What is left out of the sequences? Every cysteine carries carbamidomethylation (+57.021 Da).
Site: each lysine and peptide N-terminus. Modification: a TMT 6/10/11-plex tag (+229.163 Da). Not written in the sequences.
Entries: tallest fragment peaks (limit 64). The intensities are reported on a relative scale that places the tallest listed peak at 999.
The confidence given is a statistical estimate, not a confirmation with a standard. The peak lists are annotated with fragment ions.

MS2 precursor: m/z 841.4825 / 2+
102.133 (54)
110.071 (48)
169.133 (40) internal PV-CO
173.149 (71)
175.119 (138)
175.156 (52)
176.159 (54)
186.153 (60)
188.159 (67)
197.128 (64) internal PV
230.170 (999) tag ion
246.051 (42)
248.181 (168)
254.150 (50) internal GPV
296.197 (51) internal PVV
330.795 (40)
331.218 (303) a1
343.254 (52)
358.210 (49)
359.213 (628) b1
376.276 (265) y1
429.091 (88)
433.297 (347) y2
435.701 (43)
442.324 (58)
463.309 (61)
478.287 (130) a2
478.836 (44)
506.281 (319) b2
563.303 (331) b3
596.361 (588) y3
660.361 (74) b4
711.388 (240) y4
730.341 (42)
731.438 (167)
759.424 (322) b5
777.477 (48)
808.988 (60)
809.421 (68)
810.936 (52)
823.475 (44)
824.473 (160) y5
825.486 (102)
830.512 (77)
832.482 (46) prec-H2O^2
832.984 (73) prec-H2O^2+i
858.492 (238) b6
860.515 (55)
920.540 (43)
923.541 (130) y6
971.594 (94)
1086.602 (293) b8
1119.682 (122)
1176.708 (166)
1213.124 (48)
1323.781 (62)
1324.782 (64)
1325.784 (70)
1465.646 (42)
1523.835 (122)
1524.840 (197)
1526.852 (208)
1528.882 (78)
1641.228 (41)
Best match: EFGPVVIDYGK [confident, 99%]
Modifications: only the fixed ones
Chemical formula: C74[13C]8H126N14[15N]2O21
Precursor error: +0.7 ppm
Intensity explained: 64%
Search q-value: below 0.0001
Neutral mass: 1680.950 Da
Order not fixed by the main ion series: none

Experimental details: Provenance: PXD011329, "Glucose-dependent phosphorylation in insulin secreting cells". Sample organism: Rattus norvegicus. The sample: strain: INS-1E; material: cell lysate; medium: Krebs-Ringer bicarbonate HEPES buffer; multiplexed conditions: high glucose 16.7 mM and low glucose 2.5 mM at 5, 30 and 60 min. Protease for the digest: trypsin. Instrument of acquisition: LTQ Orbitrap Elite.